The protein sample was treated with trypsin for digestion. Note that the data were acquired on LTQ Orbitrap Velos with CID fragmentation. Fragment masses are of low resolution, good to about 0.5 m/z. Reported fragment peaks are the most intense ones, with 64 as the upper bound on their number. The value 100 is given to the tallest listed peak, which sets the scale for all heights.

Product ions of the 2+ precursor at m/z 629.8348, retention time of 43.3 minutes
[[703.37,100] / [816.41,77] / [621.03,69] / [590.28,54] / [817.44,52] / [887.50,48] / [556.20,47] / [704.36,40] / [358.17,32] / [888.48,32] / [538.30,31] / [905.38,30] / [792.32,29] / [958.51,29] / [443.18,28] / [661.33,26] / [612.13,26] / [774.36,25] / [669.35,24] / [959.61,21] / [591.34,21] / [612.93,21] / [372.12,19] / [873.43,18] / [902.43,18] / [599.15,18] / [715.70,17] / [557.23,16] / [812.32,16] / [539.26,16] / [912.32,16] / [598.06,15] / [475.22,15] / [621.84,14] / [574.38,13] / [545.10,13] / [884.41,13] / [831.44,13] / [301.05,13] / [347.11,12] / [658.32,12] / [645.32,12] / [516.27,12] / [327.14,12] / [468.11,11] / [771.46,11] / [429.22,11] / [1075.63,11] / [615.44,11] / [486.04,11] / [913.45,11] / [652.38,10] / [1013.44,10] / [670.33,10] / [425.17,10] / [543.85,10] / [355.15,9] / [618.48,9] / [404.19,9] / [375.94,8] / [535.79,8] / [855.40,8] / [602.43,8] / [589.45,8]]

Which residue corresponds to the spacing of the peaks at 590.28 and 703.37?
The gap is 113.09, which matches leucine or isoleucine (L/I), residue mass 113.08.

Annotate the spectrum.
347.11 -> y_3 +TVK, 404.19 -> y_4 +G, 475.22 -> y_5 +A, 590.28 -> y_6 +D, 703.37 -> y_7 +I, 816.41 -> y_8 +L, 887.50 -> y_9 +A, 958.51 -> y_10 +A, 543.85 -> y_11^2 +Q, 301.05 -> b_3 +DGQ, 372.12 -> b_4 +A, 443.18 -> b_5 +A, 556.20 -> b_6 +L, 669.35 -> b_7 +I, 855.40 -> b_9 +DA, 912.32 -> b_10 +G, 1013.44 -> b_11 +T, 355.15 -> b_4-NH3, 425.17 -> b_5-H2O, 538.30 -> b_6-H2O, 621.03 -> precursor-H2O^2, 557.23 -> b_6 isotope, 591.34 -> y_6 isotope, 670.33 -> b_7 isotope, 704.36 -> y_7 isotope, 817.44 -> y_8 isotope, 888.48 -> y_9 isotope, 913.45 -> b_10 isotope, 959.61 -> y_10 isotope

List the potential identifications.
DGQAALIDAGTVK
Reliability: high

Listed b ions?
b3, b4, b5, b6, b7, b9, b10 and b11.

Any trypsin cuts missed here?
Missed sites: 0.

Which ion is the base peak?
That peak, m/z 703.37, is y_7: the last 7 residues (IDAGTVK), charge 1+.

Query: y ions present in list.
y3, y4, y5, y6, y7, y8, y9, y10 and y11.